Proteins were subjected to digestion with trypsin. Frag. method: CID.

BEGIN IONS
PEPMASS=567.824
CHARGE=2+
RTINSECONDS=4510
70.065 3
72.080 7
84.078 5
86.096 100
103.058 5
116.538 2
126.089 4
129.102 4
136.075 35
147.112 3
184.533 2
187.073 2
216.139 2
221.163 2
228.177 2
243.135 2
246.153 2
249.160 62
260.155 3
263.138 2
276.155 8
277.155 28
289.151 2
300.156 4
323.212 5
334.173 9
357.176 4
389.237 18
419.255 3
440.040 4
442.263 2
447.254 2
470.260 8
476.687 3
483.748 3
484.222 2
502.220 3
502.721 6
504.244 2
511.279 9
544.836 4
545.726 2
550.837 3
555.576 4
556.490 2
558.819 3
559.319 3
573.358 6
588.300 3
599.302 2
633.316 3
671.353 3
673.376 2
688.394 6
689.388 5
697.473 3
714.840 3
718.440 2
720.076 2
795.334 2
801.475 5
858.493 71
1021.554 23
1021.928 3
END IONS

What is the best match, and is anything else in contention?
IYGLDAIIEK (0.99)

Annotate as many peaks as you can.
m/z 147.11: y1
m/z 276.16: y2
m/z 389.24: y3
m/z 573.36: y5
m/z 688.39: y6
m/z 801.48: y7
m/z 858.49: y8
m/z 1021.55: y9
m/z 511.28: y9++
m/z 277.16: b2
m/z 334.17: b3
m/z 447.25: b4
m/z 633.32: b6
m/z 129.10: y1-H2O
m/z 671.35: y6-NH3
m/z 249.16: a2
m/z 558.82: parent-H2O++
m/z 559.32: parent-NH3++
m/z 243.14: IE internal
m/z 300.16: LDA internal
m/z 357.18: GLDA internal
m/z 86.10: L/I immonium
m/z 136.08: Y immonium

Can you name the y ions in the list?
y1, y2, y3, y5, y6, y7, y8 and y9.